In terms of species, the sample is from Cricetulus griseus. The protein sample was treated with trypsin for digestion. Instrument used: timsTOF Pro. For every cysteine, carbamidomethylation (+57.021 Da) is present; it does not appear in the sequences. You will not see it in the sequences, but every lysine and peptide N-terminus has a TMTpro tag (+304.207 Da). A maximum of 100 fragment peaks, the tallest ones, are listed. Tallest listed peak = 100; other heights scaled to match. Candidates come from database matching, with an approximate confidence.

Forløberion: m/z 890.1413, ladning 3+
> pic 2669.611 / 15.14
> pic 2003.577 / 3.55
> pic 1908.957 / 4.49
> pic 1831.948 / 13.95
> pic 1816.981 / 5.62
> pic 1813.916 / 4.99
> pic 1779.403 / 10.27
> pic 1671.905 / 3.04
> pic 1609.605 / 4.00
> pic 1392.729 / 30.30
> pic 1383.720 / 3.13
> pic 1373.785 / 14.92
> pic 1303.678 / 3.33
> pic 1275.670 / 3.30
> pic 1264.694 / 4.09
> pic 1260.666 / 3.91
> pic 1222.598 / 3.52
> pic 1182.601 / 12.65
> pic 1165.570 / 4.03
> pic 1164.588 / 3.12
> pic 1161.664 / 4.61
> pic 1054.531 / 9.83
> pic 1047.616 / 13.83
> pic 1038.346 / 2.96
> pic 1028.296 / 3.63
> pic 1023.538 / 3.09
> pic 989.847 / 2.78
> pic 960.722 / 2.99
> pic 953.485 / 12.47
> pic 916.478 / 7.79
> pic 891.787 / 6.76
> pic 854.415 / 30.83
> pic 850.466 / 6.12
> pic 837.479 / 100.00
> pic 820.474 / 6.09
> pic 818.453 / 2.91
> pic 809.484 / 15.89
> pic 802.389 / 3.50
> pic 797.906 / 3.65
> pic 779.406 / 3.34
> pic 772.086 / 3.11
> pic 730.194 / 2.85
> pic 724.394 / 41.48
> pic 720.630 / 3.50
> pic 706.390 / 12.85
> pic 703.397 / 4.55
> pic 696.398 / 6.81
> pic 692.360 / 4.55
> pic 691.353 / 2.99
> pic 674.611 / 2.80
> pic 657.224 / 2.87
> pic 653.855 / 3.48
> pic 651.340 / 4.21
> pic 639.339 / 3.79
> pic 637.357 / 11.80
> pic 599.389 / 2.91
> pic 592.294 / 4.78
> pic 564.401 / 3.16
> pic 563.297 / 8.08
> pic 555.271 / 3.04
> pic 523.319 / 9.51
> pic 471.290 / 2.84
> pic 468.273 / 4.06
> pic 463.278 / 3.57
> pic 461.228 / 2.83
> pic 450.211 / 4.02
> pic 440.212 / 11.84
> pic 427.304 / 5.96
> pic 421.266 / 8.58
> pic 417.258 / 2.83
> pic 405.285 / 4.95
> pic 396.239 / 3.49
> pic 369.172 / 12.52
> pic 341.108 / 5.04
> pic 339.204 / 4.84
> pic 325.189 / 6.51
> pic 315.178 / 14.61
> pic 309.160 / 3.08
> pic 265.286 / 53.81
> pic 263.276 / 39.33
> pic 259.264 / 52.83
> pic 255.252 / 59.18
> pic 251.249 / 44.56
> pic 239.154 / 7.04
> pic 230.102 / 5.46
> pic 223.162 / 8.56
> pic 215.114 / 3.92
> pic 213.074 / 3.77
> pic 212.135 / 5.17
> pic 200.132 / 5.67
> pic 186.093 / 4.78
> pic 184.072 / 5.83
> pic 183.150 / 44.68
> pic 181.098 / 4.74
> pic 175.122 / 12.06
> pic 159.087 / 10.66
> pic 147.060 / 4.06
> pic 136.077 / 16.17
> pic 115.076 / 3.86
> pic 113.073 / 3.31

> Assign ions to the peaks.
- 175.122: y1 +R
- 450.211: y4 +MSG
- 563.297: y5 +L
- 691.353: y6 +Q
- 854.415: y7 +Y
- 953.485: y8 +V
- 1054.531: y9 +T
- 1182.601: y10 +Q
- 1392.729: y12 +PL
- 1831.948: y16
- 916.478: y16(2+)
- 523.319: b2 +FA
- 637.357: b3 +N
- 724.394: b4 +S
- 837.479: b5 +L
- 1047.616: b7 +PI
- 1161.664: b8 +N
- 215.114: y2-NH3
- 1164.588: y10-H2O
- 1165.570: y10-NH3
- 639.339: y11-H2O(2+)
- 802.389: y14-H2O(2+)
- 1813.916: y16-H2O
- 706.390: b4-H2O
- 696.398: a4
- 809.484: a5
- 325.189: internal-PIN
- 339.204: internal-PLQ
- 440.212: internal-PIND
- 136.077: imm Y

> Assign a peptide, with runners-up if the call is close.
FANSLPINDPLQTVYQLMSGR (confidence 0.99)

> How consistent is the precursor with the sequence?
The mass error is +0.2 ppm, as the calculated m/z is 890.1411.